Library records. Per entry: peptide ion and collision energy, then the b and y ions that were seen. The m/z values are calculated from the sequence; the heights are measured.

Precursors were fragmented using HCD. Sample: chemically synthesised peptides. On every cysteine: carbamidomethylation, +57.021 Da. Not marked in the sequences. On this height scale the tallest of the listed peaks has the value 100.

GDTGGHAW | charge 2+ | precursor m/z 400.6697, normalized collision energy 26
173.06,36.3 <b2+>
205.10,30.3 <y1+>
264.12,2.8 <y5++>
274.10,10.9 <b3+>
276.13,18.2 <y2+>
298.62,2.2 <b7++>
314.65,49.1 <y6++>
413.19,14.0 <y3+>
470.21,28.5 <y4+>
525.21,2.1 <b6+>
527.24,100.0 <y5+>
596.24,8.6 <b7+>
628.28,69.0 <y6+>

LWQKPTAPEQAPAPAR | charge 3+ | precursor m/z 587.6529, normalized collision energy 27
172.11,1.2 <y3++>
175.12,2.1 <y1+>
246.16,0.3 <y2+>
256.15,25.8 <y5++>
291.67,3.3 <y6++>
300.17,19.0 <b2+>
327.19,0.2 <b5++>
343.21,9.8 <y3+>
355.70,0.6 <y7++>
413.23,0.4 <b7++>
414.25,4.4 <y4+>
420.22,0.1 <y8++>
428.23,5.5 <b3+>
461.76,1.9 <b8++>
468.75,13.6 <y9++>
504.27,1.1 <y10++>
511.30,100.0 <y5+>
526.28,3.5 <b9++>
556.32,1.2 <b4+>
582.34,21.9 <y6+>
590.31,7.3 <b10++>
603.32,4.9 <y12++>
625.83,6.4 <b11++>
653.38,0.2 <b5+>
667.36,5.5 <y13++>
709.88,0.1 <b13++>
710.39,12.1 <y7+>
731.39,5.5 <y14++>
754.42,0.9 <b6+>
824.43,3.6 <y15++>
825.46,14.7 <b7+>
839.44,3.2 <y8+>
936.49,4.2 <y9+>
1007.53,0.5 <y10+>
1051.56,5.5 <b9+>
1108.57,0.4 <y11+>
1179.62,1.4 <b10+>
1205.63,3.8 <y12+>
1250.65,3.3 <b11+>

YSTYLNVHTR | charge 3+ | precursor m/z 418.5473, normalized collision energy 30
175.12,25.3 <y1+>
207.12,2.6 <y3++>
251.10,18.9 <b2+>
256.65,2.2 <y4++>
276.17,26.5 <y2+>
313.67,9.5 <y5++>
352.15,2.9 <b3+>
370.21,15.9 <y6++>
413.23,44.2 <y3+>
451.75,21.7 <y7++>
502.27,8.9 <y8++>
512.29,33.4 <y4+>
545.79,2.8 <y9++>
626.34,100.0 <y5+>
739.42,83.8 <y6+>
902.48,32.5 <y7+>

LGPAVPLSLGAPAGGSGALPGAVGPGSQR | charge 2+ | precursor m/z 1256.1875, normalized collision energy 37
171.11,1.0 <b2+>
175.12,9.2 <y1+>
268.17,48.0 <b3+>
303.18,5.5 <y2+>
339.20,61.4 <b4+>
390.21,3.2 <y3+>
438.27,24.3 <b5+>
535.32,2.6 <b6+>
544.28,15.9 <y5+>
601.31,37.5 <y6+>
700.37,12.5 <y7+>
735.44,3.0 <b8+>
768.40,4.6 <y18++>
771.41,5.9 <y8+>
828.43,4.5 <y9+>
925.48,98.8 <y10+>
976.58,2.3 <b11+>
1038.57,16.1 <y11+>
1109.61,7.3 <y12+>
1166.63,10.6 <y13+>
1253.66,7.7 <y14+>
1310.68,9.0 <y15+>
1367.70,17.7 <y16+>
1438.74,6.3 <y17+>
1535.79,100.0 <y18+>
1606.83,10.2 <y19+>
1663.85,38.6 <y20+>
1776.94,9.8 <y21+>
1863.97,9.8 <y22+>
1977.05,3.0 <y23+>

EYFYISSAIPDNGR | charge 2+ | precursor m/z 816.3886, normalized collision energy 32
175.12,6.8 <y1+>
232.14,4.5 <y2+>
293.11,68.9 <b2+>
346.18,59.6 <y3+>
440.18,41.9 <b3+>
461.21,3.4 <y4+>
558.26,100.0 <y5+>
603.24,7.8 <b4+>
670.34,1.1 <y12++>
671.35,21.9 <y6+>
716.33,2.2 <b5+>
742.38,15.8 <y7+>
803.36,0.4 <b6+>
829.42,22.4 <y8+>
916.45,73.8 <y9+>
961.43,0.5 <b8+>
1029.53,27.3 <y10+>
1192.60,14.7 <y11+>
1339.66,4.1 <y12+>

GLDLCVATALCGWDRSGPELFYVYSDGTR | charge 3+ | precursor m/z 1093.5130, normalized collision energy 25
171.11,10.8 <b2+>
175.12,9.6 <y1+>
286.14,53.0 <b3+>
333.19,35.6 <y3+>
399.22,14.2 <b4+>
535.25,5.5 <y5+>
559.25,16.0 <b5+>
658.32,9.7 <b6+>
698.31,9.7 <y6+>
729.36,8.1 <b7+>
830.41,4.7 <b8+>
873.93,18.6 <y15++>
901.44,8.2 <b9+>
931.44,10.0 <y16++>
960.44,12.3 <y8+>
1024.48,8.5 <y17++>
1052.99,20.0 <y18++>
1107.51,10.2 <y9+>
1133.01,31.9 <y19++>
1174.56,4.2 <b11+>
1189.55,43.2 <y20++>
1220.59,8.7 <y10+>
1225.07,42.6 <y21++>
1275.59,51.3 <y22++>
1311.11,100.0 <y23++>
1360.64,55.2 <y24++>
1372.65,4.3 <b24++>
1440.66,40.2 <y25++>

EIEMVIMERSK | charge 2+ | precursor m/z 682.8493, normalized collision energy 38
147.11,6.0 <y1+>
234.14,2.2 <y2+>
243.13,35.0 <b2+>
372.18,35.5 <b3+>
390.25,17.1 <y3+>
503.22,7.4 <b4+>
519.29,13.4 <y4+>
602.29,2.1 <b5+>
650.33,55.8 <y5+>
763.41,100.0 <y6+>
862.48,62.5 <y7+>
993.52,39.3 <y8+>
1122.56,40.6 <y9+>

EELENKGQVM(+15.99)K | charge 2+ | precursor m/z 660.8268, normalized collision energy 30
147.11,69.0 <y1+>
259.09,100.0 <b2+>
294.15,60.5 <y2+>
372.18,25.8 <b3+>
372.18,25.8 <b6++>
531.78,88.4 <y9++>
578.30,58.5 <y5+>
596.31,29.7 <y10++>
706.39,40.2 <y6+>
820.43,64.3 <y7+>
928.44,27.1 <b8+>
949.48,37.7 <y8+>
1062.56,30.4 <y9+>
1174.54,26.7 <b10+>

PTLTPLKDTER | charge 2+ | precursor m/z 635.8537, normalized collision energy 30
175.12,26.9 <y1+>
199.11,41.8 <b2+>
312.19,20.0 <b3+>
405.21,20.0 <y3+>
413.24,20.5 <b4+>
429.74,31.0 <y7++>
480.26,13.9 <y8++>
520.24,9.1 <y4+>
536.80,6.5 <y9++>
587.33,17.6 <y10++>
648.33,8.6 <y5+>
761.42,7.6 <y6+>
858.47,100.0 <y7+>
959.52,28.9 <y8+>
1072.60,18.3 <y9+>
1096.59,7.4 <b10+>
1173.65,11.2 <y10+>

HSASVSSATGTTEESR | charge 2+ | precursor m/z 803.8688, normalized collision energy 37
175.12,15.7 <y1+>
225.10,100.0 <b2+>
262.15,29.2 <y2+>
296.14,17.9 <b3+>
383.17,16.2 <b4+>
391.19,12.4 <y3+>
482.24,8.5 <b5+>
520.24,4.8 <y4+>
569.27,5.6 <b6+>
621.28,8.5 <y5+>
722.33,6.8 <y6+>
779.35,13.4 <y7+>
880.40,22.4 <y8+>
951.44,17.6 <y9+>
1038.47,29.0 <y10+>
1125.50,85.3 <y11+>
1224.57,20.5 <y12+>
1311.60,41.2 <y13+>
1382.64,56.2 <y14+>
1469.67,50.9 <y15+>

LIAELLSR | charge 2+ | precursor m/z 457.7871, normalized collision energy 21
175.12,0.8 <y1+>
227.18,37.9 <b2+>
244.66,0.1 <y4++>
262.15,3.6 <y2+>
298.21,5.0 <b3+>
309.18,0.1 <y5++>
344.70,2.0 <y6++>
375.24,6.0 <y3+>
401.25,2.5 <y7++>
427.26,3.4 <b4+>
488.32,8.2 <y4+>
540.34,1.9 <b5+>
617.36,11.1 <y5+>
653.42,0.7 <b6+>
688.40,100.0 <y6+>
740.46,0.1 <b7+>
801.48,4.6 <y7+>